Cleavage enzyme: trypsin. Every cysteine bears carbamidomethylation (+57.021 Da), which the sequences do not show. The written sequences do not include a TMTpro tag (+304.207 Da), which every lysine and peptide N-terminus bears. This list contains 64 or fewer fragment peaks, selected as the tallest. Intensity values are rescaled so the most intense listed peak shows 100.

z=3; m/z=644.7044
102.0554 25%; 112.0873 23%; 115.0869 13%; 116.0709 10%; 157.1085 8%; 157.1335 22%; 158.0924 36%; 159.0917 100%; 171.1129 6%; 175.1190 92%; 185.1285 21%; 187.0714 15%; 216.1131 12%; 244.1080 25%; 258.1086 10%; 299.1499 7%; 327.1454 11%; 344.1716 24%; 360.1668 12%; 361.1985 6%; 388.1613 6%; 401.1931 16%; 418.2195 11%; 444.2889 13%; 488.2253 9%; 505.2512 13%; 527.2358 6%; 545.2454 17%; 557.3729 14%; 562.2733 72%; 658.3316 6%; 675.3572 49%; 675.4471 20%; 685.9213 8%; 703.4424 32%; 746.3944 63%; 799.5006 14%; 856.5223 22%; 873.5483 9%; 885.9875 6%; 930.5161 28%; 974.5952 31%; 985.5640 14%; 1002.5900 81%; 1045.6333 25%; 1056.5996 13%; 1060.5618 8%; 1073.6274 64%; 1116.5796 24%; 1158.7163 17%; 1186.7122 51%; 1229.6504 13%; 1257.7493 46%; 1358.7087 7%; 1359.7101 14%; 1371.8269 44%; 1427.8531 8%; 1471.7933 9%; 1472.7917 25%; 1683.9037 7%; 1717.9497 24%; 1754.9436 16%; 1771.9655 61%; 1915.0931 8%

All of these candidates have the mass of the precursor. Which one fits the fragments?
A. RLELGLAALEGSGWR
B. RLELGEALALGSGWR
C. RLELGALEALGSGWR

Answer: B
The b and y ion matches total 13 for A, 19 for B and 17 for C.

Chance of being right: 0.99
Fragment assignments: 175.1190 y1, 361.1985 y2, 418.2195 y3, 505.2512 y4, 562.2733 y5, 675.3572 y6, 746.3944 y7, 930.5161 y9, 1116.5796 y11, 1358.7087 y13, 1471.7933 y14, 703.4424 b3, 873.5483 b5, 1002.5900 b6, 1073.6274 b7, 1186.7122 b8, 1257.7493 b9, 685.9213 b10^2, 1427.8531 b11, 157.1085 y1-H2O, 158.0924 y1-NH3, 344.1716 y2-NH3, 401.1931 y3-NH3, 488.2253 y4-NH3, 545.2454 y5-NH3, 658.3316 y6-NH3, 557.3729 b2-NH3, 799.5006 b4-NH3, 856.5223 b5-NH3, 985.5640 b6-NH3, 1056.5996 b7-NH3, 675.4471 a3, 974.5952 a6, 1045.6333 a7, 1158.7163 a8, 157.1335 int. AL-CO, 171.1129 int. LG, 185.1285 int. AL, 187.0714 int. GE, 216.1131 int. GW-CO, 244.1080 int. GW, 258.1086 int. GEA, 388.1613 int. GSGW, 102.0554 Imm-E, 112.0873 Imm-R-NH3, 159.0917 Imm-W